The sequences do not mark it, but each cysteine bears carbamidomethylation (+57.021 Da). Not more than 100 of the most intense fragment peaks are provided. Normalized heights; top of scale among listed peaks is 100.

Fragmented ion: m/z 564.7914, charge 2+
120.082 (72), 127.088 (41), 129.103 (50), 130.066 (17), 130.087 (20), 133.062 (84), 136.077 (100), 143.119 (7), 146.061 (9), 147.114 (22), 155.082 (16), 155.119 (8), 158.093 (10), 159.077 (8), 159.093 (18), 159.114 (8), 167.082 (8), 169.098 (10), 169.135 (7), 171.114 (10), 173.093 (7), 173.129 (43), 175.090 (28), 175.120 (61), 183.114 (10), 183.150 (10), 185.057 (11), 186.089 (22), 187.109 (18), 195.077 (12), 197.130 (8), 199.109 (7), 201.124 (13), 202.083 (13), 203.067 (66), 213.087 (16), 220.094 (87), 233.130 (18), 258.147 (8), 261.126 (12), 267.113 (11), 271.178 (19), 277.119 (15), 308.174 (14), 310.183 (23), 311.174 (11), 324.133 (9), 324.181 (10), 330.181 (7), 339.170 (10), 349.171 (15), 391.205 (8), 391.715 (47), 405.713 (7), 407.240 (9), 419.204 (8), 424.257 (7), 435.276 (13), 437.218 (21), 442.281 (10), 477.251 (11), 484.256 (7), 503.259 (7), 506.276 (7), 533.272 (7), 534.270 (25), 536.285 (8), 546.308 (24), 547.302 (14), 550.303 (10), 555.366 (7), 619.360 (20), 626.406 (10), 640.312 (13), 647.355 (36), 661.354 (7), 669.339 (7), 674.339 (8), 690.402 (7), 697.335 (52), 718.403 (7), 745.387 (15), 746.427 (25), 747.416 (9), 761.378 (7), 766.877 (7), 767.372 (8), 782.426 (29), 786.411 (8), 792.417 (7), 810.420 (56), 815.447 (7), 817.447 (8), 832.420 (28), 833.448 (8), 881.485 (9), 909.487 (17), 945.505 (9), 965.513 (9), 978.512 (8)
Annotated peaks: 136.077 = Imm-Y, 220.094 = y2+, 133.062 = y1+, 203.067 = y2-NH3+, 810.420 = b7+, 697.335 = b6+, 647.355 = internal PIEHGI, 782.426 = a7+, 534.270 = internal PIEHG, 437.218 = internal IEHG, 233.130 = a2+, 909.487 = b8+, 349.171 = b6++, 308.174 = internal HGI, 202.083 = y2-H2O+, 640.312 = b5+, 261.126 = b2+, 477.251 = internal PIEH, 407.240 = internal HGIV, 965.513 = y9+, 324.133 = internal EHG, 978.512 = b9-H2O+, 503.259 = b4+, 405.713 = b7++, 669.339 = a6+, 792.417 = b7-H2O+
Proposed peptides:
1. YPIEHGIVSN - confident, 99%
Modifications: none | Chemical formula: C51H77N13O16 | Monoisotopic mass: 1127.5611 Da | Bond coverage: 8 of 9 | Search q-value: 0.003 | Measured neutral mass: 1127.568 Da | Peptide ends: one end was not made by the enzyme | Order not shown by the fragments: I3-E4

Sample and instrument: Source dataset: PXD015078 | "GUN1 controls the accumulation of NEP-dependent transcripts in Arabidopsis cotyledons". The sample was sourced from Arabidopsis thaliana. Sample details: strain: Col-0; genotype: wild type; material: seedlings (cotyledons); treatment: lincomycin; time: 6 days after sowing; extract: soluble protein fraction. The peptides come from proteins digested with trypsin. Mass spectrometer: Q Exactive.